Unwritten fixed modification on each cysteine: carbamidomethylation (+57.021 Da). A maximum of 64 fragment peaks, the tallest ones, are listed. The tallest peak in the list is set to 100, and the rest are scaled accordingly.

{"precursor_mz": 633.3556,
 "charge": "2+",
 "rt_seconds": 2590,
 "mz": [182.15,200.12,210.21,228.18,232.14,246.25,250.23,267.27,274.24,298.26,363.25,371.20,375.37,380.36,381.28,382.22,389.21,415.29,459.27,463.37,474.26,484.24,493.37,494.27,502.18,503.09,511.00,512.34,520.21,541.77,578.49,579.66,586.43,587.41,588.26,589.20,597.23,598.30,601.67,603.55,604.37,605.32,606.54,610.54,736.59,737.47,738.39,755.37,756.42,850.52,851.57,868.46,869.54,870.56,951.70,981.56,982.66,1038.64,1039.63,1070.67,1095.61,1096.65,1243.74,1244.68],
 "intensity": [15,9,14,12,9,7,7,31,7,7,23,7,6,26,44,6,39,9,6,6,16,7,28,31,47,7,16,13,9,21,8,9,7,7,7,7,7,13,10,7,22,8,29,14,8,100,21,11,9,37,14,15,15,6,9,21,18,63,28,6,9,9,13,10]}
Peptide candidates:
* QVSTLDELLNK(+6.02) (almost certain)
Mods: a heavy SILAC label on K11 | Molecular formula: C48[13C]6H94N14O20 | Precursor mass error: -0.3 ppm | Matched intensity: 52% | Bonds covered: 7 of 10 | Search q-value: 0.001 | Residues the ladder does not order: Q1-V2, D6-E7, N10-K11
Marked peaks:
ion	m/z
y6	737.47
y9	1038.64
y7	850.52
y2	267.27
y9 isotope	1039.63
y4	493.37
y3	380.36
y3-NH3	363.25
y5-H2O	604.37
y6 isotope	738.39
b9-H2O	981.56
y9-H2O++	511.00
b8-NH3	869.54
b8-H2O	868.46
b2-H2O	210.21
y7 isotope	851.57
b5-NH3	512.34
b2	228.18
b7-H2O	755.37
b10-H2O	1095.61
y8	951.70
a2	200.12
y2-NH3	250.23
b3-NH3	298.26
b8-NH3 isotope	870.56

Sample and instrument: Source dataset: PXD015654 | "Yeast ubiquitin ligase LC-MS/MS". The sample was sourced from Saccharomyces cerevisiae. Sample conditions: material: cells; medium: synthetic complete medium (SILAC light/heavy); time: early logarithmic phase. Peptides were produced with trypsin as the protease. MS/MS on LTQ Orbitrap Velos, fragmentation by CID. Fragment tolerance: 0.5 m/z.